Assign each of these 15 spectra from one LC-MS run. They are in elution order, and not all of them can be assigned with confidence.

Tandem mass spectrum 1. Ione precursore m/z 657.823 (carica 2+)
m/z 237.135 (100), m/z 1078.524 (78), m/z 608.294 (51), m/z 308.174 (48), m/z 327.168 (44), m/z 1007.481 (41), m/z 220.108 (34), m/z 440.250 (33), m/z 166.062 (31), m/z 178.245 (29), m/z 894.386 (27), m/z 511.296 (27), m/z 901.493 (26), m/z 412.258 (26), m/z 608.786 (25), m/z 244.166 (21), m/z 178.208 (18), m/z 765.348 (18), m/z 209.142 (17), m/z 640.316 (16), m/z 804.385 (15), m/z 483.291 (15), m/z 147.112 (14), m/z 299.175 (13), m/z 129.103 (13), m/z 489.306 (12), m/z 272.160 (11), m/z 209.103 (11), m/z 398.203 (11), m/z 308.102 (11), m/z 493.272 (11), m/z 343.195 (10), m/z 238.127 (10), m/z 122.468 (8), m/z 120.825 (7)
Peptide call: VHAIETEMEQK, very high, 99%
Elemental formula: C55H91N15O20S
Order not shown by the fragments: T6-Q10
Labelled peaks: 129.103 = y1-H2O | 147.112 = y1 | 209.103 = int. HA | 209.142 = a2 | 237.135 = b2 | 308.174 = b3 | 608.294 = y10 2+ | 765.348 = y6 | 894.386 = y7 | 1007.481 = y8 | 1078.524 = y9

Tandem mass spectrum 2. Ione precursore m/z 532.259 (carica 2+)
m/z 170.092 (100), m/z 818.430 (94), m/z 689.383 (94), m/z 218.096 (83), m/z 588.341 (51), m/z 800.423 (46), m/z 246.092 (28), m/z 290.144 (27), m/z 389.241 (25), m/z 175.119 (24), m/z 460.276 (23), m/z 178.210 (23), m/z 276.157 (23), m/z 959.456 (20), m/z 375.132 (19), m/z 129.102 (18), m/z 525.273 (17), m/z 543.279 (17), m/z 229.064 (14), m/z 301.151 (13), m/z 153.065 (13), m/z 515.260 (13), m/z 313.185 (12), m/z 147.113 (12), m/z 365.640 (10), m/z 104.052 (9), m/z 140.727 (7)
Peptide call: NMETGAALEK, very high, 99%
Elemental formula: C43H74N12O17S
Order not shown by the fragments: N1-M2, G5-A6
Labelled peaks: 104.052 = M immonium | 129.102 = y1-H2O | 147.113 = y1 | 218.096 = a2 | 229.064 = b2-NH3 | 246.092 = b2 | 276.157 = y2 | 301.151 = int. TGAA | 375.132 = b3 | 389.241 = y3 | 460.276 = y4 | 588.341 = y6 | 689.383 = y7 | 800.423 = y8-H2O | 818.430 = y8

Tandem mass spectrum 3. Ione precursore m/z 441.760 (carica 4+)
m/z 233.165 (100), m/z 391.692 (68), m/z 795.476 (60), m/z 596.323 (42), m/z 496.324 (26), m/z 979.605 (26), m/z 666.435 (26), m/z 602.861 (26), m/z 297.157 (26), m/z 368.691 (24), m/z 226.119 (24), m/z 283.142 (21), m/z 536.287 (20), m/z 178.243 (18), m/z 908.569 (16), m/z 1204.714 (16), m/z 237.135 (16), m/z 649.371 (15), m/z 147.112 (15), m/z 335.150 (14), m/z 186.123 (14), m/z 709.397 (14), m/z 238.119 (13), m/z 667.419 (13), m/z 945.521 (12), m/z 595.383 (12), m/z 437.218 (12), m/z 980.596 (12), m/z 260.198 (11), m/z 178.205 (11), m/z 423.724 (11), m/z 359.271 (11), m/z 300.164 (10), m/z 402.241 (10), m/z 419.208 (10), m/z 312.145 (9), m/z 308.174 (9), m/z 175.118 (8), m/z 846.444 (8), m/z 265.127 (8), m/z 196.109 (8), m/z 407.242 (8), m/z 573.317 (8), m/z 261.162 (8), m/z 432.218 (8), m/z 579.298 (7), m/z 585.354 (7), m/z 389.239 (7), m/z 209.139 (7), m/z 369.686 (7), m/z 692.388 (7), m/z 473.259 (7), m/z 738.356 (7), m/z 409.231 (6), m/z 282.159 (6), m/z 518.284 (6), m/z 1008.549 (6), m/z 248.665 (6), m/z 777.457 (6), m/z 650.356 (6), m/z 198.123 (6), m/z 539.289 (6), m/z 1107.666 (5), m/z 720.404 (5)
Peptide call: FINGKPQAIEAVHVIK, very high, 99%
Elemental formula: C82H134N22O21
Order not shown by the fragments: F1-I2, N3-G4
Labelled peaks: 147.112 = y1 | 186.123 = int. GK | 198.123 = int. PQ-CO | 209.139 = int. VH-CO | 226.119 = int. PQ | 233.165 = a2 | 237.135 = int. VH | 248.665 = y4 2+ | 260.198 = y2 | 261.162 = b2 | 297.157 = int. PQA | 308.174 = int. AVH | 359.271 = y3 | 389.239 = y7-H2O 2+ | 402.241 = y11 3+ | 407.242 = int. AVHV | 432.218 = b4 | 437.218 = int. EAVH | 496.324 = y4 | 539.289 = int. PQAIE | 595.383 = y5 | 602.861 = y11 2+ | 666.435 = y6 | 777.457 = y7-H2O | 795.476 = y7 | 908.569 = y8 | 979.605 = y9 | 1107.666 = y10 | 1204.714 = y11

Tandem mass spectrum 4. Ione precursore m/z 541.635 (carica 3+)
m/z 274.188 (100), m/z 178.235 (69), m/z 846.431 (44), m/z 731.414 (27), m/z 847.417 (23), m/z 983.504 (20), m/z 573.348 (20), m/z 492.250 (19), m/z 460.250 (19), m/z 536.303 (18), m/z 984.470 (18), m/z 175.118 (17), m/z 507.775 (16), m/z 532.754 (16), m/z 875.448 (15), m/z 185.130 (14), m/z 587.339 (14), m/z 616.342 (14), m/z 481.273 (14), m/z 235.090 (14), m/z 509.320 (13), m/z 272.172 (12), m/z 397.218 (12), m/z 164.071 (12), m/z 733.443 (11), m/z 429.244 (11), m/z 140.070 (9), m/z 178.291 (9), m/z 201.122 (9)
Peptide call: QTALLLHDSALADVR, high, 90%
Elemental formula: C70H119N21O23
Order not shown by the fragments: Q1-L6, S9-L11, A12-D13
Labelled peaks: 175.118 = y1 | 185.130 = int. AL | 274.188 = y2 | 460.250 = y4 | 492.250 = y9 2+ | 731.414 = y7 | 846.431 = y8 | 875.448 = b8-NH3 | 983.504 = y9

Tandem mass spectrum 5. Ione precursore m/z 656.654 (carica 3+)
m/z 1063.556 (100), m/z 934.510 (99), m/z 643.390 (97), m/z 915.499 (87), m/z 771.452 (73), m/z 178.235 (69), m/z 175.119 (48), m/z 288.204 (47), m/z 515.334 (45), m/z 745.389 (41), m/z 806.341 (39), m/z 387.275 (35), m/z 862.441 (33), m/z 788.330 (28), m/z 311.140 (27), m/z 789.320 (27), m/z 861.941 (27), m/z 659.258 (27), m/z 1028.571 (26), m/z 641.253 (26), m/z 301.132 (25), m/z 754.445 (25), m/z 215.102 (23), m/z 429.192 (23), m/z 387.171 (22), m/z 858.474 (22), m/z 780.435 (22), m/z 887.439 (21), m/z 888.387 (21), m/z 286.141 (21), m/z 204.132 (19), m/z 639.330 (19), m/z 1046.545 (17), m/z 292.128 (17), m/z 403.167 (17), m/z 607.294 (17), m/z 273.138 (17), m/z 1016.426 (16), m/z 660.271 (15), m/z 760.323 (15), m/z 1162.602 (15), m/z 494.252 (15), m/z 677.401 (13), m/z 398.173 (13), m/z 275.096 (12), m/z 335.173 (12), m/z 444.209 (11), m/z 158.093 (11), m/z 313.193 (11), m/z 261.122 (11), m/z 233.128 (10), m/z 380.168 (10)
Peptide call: QAQSEDFVEYQQQVLR, very high, 99%
Elemental formula: C85H130N24O30
Order not shown by the fragments: Q1-D6
Labelled peaks: 158.093 = y1-NH3 | 175.119 = y1 | 288.204 = y2 | 292.128 = int. YQ | 311.140 = b3-NH3 | 387.275 = y3 | 398.173 = b4-NH3 | 515.334 = y4 | 641.253 = b6-H2O | 643.390 = y5 | 659.258 = b6 | 771.452 = y6 | 788.330 = b7-H2O | 789.320 = b7-NH3 | 806.341 = b7 | 888.387 = b8-NH3 | 934.510 = y7 | 1016.426 = b9-H2O | 1046.545 = y8-NH3 | 1063.556 = y8 | 1162.602 = y9
Probably co-isolated: VDALGLEAEAVAR/2 at m/z 657.36, with 215.102 = b2 | 286.141 = b3 | 745.389 = y7 | 858.474 = y8 | 1028.571 = y10

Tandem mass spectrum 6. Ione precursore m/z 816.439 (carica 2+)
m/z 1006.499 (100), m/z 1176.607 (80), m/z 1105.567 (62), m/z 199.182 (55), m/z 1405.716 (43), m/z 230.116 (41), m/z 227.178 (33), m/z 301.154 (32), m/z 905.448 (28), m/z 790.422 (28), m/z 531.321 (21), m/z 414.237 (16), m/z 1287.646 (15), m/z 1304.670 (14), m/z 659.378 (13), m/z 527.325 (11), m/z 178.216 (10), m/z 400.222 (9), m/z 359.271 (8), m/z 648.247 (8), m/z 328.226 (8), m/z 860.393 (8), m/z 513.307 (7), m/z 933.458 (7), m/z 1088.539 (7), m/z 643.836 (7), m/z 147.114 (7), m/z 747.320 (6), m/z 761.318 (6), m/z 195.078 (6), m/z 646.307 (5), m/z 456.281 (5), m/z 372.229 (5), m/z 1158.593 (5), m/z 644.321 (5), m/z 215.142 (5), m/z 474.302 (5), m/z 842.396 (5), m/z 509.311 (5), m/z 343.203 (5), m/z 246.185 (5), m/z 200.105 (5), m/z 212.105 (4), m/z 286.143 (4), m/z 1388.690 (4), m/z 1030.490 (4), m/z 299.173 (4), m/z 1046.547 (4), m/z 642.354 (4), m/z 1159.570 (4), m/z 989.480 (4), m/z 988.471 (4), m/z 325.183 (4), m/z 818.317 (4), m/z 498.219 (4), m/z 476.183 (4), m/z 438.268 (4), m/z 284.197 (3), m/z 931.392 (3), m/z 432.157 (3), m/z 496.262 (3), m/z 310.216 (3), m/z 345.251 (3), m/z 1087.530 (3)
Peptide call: IITQAVTDMQGDLVK, very high, 99%
Elemental formula: C70H122N18O24S
Order not shown by the fragments: none
Labelled peaks: 147.114 = y1 | 199.182 = a2 | 200.105 = int. QA | 212.105 = int. TQ-H2O | 215.142 = int. IT | 227.178 = b2 | 230.116 = int. TQ | 246.185 = y2 | 286.143 = int. GDL | 299.173 = int. QAV | 301.154 = int. TQA | 310.216 = b3-H2O | 328.226 = b3 | 343.203 = int. ITQ | 359.271 = y3 | 400.222 = int. TQAV | 414.237 = int. ITQA | 432.157 = int. DMQG | 456.281 = b4 | 474.302 = y4 | 476.183 = int. TDMQ | 509.311 = b5-H2O | 513.307 = y5-H2O | 527.325 = b5 | 531.321 = y5 | 642.354 = y6-NH3 | 643.836 = y12-H2O 2+ | 644.321 = y12-NH3 2+ | 659.378 = y6 | 790.422 = y7 | 905.448 = y8 | 989.480 = y9-NH3 | 1006.499 = y9 | 1088.539 = y10-NH3 | 1105.567 = y10 | 1158.593 = b11 | 1159.570 = y11-NH3 | 1176.607 = y11 | 1287.646 = y12-NH3 | 1304.670 = y12 | 1388.690 = y13-NH3 | 1405.716 = y13

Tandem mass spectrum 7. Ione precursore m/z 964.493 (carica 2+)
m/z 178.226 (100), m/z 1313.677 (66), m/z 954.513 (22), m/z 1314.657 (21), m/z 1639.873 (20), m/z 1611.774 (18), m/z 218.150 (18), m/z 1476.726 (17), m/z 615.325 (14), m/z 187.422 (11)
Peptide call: VMRPATAQVLMDYYAAK, high, 90%
Elemental formula: C86H138N22O24S2
Order not shown by the fragments: V1-V9, L10-D12, Y14-A15, A16-K17
Labelled peaks: 218.150 = y2 | 615.325 = y5 | 954.513 = b9 | 1313.677 = b12 | 1476.726 = b13

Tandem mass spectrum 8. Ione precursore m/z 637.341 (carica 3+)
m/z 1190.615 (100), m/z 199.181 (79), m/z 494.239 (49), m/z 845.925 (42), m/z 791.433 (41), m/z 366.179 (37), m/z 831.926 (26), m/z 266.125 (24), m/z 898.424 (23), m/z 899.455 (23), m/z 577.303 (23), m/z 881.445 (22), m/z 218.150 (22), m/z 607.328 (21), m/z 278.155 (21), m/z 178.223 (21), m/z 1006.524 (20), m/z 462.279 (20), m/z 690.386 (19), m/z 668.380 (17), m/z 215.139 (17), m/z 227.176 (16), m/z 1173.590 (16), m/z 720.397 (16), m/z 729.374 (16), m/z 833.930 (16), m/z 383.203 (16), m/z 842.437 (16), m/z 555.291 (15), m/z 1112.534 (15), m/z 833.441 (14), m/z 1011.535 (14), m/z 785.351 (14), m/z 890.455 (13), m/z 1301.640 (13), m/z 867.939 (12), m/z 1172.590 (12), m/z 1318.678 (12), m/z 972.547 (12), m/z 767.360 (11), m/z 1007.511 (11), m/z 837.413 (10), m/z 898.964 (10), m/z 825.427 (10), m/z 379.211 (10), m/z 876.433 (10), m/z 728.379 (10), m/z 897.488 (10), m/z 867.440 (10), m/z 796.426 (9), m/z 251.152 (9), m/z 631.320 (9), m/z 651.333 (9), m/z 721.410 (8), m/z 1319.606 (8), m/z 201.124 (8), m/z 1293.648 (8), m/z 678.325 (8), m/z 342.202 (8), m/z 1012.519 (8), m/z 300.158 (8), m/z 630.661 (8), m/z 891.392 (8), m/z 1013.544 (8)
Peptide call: IIDIHQPSSQTIDALMK, very high, 99%
Elemental formula: C83H140N22O27S
Order not shown by the fragments: P7-S8, S9-Q10, A14-L15, M16-K17
Labelled peaks: 199.181 = a2 | 215.139 = int. TI | 227.176 = b2 | 251.152 = int. IH | 266.125 = int. HQ | 278.155 = y2 | 300.158 = int. IDA | 342.202 = b3 | 366.179 = int. DIH | 379.211 = int. IHQ | 462.279 = y4 | 494.239 = int. DIHQ | 577.303 = y5 | 651.333 = y12-NH3 2+ | 690.386 = y6 | 720.397 = b6 | 728.379 = y13 2+ | 791.433 = y7 | 842.437 = y15 2+ | 890.455 = y16-NH3 2+ | 898.964 = y16 2+ | 1006.524 = y9 | 1172.590 = y11-H2O | 1173.590 = y11-NH3 | 1190.615 = y11 | 1301.640 = y12-NH3 | 1318.678 = y12

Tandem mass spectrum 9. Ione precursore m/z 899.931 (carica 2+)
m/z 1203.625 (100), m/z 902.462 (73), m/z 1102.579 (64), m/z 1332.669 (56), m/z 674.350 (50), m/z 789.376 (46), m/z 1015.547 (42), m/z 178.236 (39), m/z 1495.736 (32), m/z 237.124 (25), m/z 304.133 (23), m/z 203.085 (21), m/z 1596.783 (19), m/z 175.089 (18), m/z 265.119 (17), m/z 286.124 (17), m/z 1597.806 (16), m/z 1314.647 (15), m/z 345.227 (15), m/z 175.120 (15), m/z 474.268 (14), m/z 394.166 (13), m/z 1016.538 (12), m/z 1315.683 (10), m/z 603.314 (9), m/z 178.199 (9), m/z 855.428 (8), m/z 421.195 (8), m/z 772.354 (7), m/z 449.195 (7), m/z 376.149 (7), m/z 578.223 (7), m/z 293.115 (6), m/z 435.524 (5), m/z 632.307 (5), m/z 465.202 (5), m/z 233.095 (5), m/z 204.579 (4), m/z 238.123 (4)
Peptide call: AMTYETSLLDAEEGIR, very high, 99%
Elemental formula: C76H123N19O29S
Order not shown by the fragments: A1-M2, G14-I15
Labelled peaks: 175.089 = a2 | 175.120 = y1 | 203.085 = b2 | 233.095 = int. MT | 237.124 = int. TY-CO | 265.119 = int. TY | 286.124 = b3-H2O | 293.115 = int. YE | 304.133 = b3 | 345.227 = y3 | 474.268 = y4 | 603.314 = y5 | 674.350 = y6 | 772.354 = y7-NH3 | 789.376 = y7 | 902.462 = y8 | 1015.547 = y9 | 1102.579 = y10 | 1203.625 = y11 | 1332.669 = y12 | 1495.736 = y13 | 1596.783 = y14

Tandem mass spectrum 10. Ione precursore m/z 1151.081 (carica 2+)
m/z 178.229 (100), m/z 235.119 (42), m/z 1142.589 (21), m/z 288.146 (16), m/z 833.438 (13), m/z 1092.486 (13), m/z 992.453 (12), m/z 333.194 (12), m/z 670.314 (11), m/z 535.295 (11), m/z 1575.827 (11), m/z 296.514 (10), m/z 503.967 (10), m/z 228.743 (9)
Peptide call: HPASNQEVEVYTLGAAVTTWK, high, 90%
Elemental formula: C103H157N27O33
Order not shown by the fragments: H1-P2, A3-E9, V10-L13, G14-V17, W20-K21
Labelled peaks: 235.119 = b2 | 288.146 = b3-H2O | 333.194 = y2 | 535.295 = y4 | 833.438 = y8 | 992.453 = b9

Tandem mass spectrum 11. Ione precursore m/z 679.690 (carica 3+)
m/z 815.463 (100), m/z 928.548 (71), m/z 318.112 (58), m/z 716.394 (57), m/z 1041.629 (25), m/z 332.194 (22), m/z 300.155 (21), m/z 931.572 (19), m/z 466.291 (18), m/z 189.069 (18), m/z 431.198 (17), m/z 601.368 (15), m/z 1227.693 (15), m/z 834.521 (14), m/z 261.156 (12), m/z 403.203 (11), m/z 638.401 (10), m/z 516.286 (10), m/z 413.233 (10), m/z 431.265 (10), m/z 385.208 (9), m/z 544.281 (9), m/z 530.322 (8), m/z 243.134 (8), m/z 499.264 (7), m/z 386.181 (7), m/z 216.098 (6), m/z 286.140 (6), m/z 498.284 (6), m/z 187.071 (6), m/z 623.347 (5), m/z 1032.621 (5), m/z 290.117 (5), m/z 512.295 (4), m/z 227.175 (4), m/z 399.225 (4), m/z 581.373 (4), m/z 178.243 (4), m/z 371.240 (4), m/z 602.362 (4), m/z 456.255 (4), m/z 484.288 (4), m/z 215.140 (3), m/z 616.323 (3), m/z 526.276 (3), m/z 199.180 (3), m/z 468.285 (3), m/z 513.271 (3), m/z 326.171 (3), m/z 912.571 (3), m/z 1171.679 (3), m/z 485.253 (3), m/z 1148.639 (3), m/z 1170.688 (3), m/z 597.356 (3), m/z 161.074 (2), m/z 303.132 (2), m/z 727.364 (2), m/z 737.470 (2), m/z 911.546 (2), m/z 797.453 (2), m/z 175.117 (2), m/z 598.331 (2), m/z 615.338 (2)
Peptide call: SQSPIDVMM(+15.99)TPPVGPLPVR, low, 50%; SQSPIDVM(+15.99)MTPPVGPLPVR, low, 40%
Same sequence; the site is what is uncertain.
Labelled peaks, taking the likeliest candidate: 175.117 = y1 | 216.098 = b2 | 303.132 = b3 | 371.240 = y3 | 466.291 = y9 2+ | 513.271 = b5 | 581.373 = y5 | 638.401 = y6 | 727.364 = b7 | 737.470 = y7 | 834.521 = y8 | 931.572 = y9 | 1032.621 = y10

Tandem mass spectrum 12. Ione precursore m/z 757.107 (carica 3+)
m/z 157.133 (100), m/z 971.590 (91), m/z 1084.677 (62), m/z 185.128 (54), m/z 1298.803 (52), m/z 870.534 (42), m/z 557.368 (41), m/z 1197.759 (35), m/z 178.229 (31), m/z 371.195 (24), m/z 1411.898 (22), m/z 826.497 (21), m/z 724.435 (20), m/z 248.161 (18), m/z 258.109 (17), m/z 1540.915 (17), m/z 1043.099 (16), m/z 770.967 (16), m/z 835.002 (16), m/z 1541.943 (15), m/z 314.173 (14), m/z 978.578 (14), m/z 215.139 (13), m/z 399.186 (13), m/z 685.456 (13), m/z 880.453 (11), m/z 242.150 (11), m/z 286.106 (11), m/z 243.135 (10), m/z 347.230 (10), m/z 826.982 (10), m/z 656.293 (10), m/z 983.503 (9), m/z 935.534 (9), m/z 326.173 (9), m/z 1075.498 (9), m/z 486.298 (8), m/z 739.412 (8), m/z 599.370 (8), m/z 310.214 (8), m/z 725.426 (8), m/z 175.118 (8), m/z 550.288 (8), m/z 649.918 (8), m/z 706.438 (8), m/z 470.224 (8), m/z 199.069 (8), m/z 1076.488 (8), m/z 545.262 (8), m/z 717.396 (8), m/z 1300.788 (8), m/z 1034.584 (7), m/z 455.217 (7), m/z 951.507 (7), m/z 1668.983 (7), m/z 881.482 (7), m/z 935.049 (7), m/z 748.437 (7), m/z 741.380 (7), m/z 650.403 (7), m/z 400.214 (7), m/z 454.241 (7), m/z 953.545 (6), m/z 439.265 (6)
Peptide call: ALESSIQELTLITGQKPIVTK, very high, 99%
Elemental formula: C101H177N25O33
Order not shown by the fragments: A1-L2, S5-I6, G14-Q15, P17-I18, T20-K21
Labelled peaks: 157.133 = a2 | 185.128 = b2 | 215.139 = int. LT | 242.150 = int. IQ | 243.135 = int. LE | 248.161 = y2 | 258.109 = int. QE | 310.214 = int. PIV | 314.173 = b3 | 347.230 = y3 | 371.195 = int. IQE | 470.224 = b5-H2O | 486.298 = y9 2+ | 557.368 = y5 | 649.918 = y12 2+ | 685.456 = y6 | 706.438 = y13 2+ | 770.967 = y14 2+ | 826.497 = y15-NH3 2+ | 835.002 = y15 2+ | 870.534 = y8 | 935.049 = y17 2+ | 953.545 = b18-NH3 2+ | 971.590 = y9 | 978.578 = y18 2+ | 1034.584 = y19-NH3 2+ | 1043.099 = y19 2+ | 1084.677 = y10 | 1197.759 = y11 | 1298.803 = y12 | 1411.898 = y13 | 1540.915 = y14 | 1668.983 = y15

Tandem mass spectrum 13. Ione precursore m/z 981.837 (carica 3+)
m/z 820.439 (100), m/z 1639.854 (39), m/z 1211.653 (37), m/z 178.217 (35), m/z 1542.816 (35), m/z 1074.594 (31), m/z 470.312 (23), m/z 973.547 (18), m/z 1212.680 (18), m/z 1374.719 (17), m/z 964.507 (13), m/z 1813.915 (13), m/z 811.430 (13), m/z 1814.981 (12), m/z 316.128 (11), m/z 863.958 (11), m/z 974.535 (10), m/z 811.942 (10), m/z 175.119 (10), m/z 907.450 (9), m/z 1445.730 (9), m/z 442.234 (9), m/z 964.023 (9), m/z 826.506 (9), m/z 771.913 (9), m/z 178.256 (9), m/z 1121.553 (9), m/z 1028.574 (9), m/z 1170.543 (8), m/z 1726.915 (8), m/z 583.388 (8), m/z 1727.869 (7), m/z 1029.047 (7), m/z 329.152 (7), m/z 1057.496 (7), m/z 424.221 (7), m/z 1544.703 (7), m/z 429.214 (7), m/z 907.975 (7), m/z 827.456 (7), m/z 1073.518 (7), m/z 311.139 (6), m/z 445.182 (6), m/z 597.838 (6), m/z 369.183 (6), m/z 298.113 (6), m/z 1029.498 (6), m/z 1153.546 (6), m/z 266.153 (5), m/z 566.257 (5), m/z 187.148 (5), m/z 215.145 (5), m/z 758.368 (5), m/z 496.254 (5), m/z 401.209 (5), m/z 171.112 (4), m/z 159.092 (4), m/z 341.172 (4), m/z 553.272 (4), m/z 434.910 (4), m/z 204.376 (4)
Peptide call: IGSTTLEWEISSPPAYHTFNEIPVVR, very high, 99%
Elemental formula: C135H203N33O41
Order not shown by the fragments: I1-G2, S3-E7, W8-E9, F19-E21, P23-V25
Labelled peaks: 159.092 = W immonium | 171.112 = b2 | 175.119 = y1 | 266.153 = int. PPA | 316.128 = int. EW | 429.214 = int. LEW | 442.234 = b5-H2O | 470.312 = y4 | 583.388 = y5 | 771.913 = y13 2+ | 811.430 = y14-H2O 2+ | 820.439 = y14 2+ | 863.958 = y15 2+ | 907.450 = y16 2+ | 964.023 = y17 2+ | 973.547 = y8 | 1074.594 = y9 | 1121.553 = y19 2+ | 1211.653 = y10 | 1374.719 = y11 | 1445.730 = y12 | 1542.816 = y13 | 1639.854 = y14 | 1726.915 = y15 | 1813.915 = y16

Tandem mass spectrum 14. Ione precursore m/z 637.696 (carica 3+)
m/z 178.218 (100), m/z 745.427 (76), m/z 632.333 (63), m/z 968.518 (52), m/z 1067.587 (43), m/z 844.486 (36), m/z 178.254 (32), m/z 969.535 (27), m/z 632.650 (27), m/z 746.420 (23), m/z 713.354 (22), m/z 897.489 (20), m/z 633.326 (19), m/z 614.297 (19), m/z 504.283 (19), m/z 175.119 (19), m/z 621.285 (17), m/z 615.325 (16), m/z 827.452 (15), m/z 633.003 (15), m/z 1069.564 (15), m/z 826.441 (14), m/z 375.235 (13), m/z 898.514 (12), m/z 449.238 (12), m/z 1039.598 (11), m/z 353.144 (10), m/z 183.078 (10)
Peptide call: VYVDHVLAAVVLQETVR, very high, 99%
Elemental formula: C87H143N23O25
Order not shown by the fragments: V1-H5, T15-V16
Labelled peaks: 175.119 = y1 | 375.235 = y3 | 449.238 = b8 2+ | 504.283 = y4 | 614.297 = b5 | 632.333 = y5 | 713.354 = b6 | 745.427 = y6 | 826.441 = b7 | 827.452 = y7-NH3 | 844.486 = y7 | 897.489 = b8 | 968.518 = b9 | 1039.598 = a10 | 1067.587 = b10

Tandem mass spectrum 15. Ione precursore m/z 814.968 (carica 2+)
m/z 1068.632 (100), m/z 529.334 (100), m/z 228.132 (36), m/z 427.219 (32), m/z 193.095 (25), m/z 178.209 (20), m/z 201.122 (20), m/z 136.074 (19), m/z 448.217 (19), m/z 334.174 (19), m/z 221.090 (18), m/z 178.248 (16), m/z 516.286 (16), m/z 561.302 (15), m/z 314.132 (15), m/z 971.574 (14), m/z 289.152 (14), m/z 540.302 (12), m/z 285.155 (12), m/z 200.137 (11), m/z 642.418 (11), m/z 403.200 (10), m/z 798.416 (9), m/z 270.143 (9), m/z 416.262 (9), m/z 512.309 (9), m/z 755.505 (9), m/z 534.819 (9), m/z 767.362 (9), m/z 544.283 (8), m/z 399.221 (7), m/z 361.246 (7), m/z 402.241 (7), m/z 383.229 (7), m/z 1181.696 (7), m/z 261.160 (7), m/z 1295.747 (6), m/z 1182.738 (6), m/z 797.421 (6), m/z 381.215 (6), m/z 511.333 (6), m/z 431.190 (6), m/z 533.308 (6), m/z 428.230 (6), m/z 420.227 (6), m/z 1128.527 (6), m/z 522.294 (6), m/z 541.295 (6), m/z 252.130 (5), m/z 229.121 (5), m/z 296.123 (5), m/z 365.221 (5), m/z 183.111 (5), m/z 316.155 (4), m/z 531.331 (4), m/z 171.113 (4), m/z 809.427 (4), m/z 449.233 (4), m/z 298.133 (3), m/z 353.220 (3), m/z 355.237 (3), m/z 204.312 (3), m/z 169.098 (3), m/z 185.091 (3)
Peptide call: GYLNLPSEIIPATLK, very high, 99%
Elemental formula: C76H125N17O22
Order not shown by the fragments: G1-Y2, S7-E8, P11-A12, T13-K15
Labelled peaks: 136.074 = Y immonium | 169.098 = int. PA | 185.091 = int. PS | 193.095 = a2 | 200.137 = int. LN-CO | 221.090 = b2 | 228.132 = int. LN | 270.143 = int. PAT | 296.123 = int. PSE-H2O | 314.132 = int. PSE | 334.174 = b3 | 361.246 = y3 | 383.229 = int. IPAT | 420.227 = a4 | 427.219 = int. LPSE | 431.190 = b4-NH3 | 448.217 = b4 | 511.333 = y5-H2O | 512.309 = y5-NH3 | 529.334 = y5 | 533.308 = a5 | 534.819 = y10 2+ | 540.302 = int. PSEII | 544.283 = b5-NH3 | 561.302 = b5 | 642.418 = y6 | 755.505 = y7 | 971.574 = y9 | 1068.632 = y10 | 1181.696 = y11 | 1295.747 = y12

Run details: This one is from Pyropia haitanensis. The study asks how the intertidal red alga Neoporphyra haitanensis responds at the protein level to desiccation and rehydration cycling. Thalli were air-dried to set relative water contents and then rehydrated. These runs compare fully hydrated thalli with thalli dried to 5% relative water content, using label-free proteomics. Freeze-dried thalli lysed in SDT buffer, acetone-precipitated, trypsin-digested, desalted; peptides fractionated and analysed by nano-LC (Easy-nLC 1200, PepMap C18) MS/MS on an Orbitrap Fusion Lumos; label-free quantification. Conditions of this sample: material: thalli; treatment: desiccation to 5% relative water content. Peptides were generated by digestion with trypsin. Peptides were fragmented with HCD and the spectra were recorded on Orbitrap Fusion Lumos.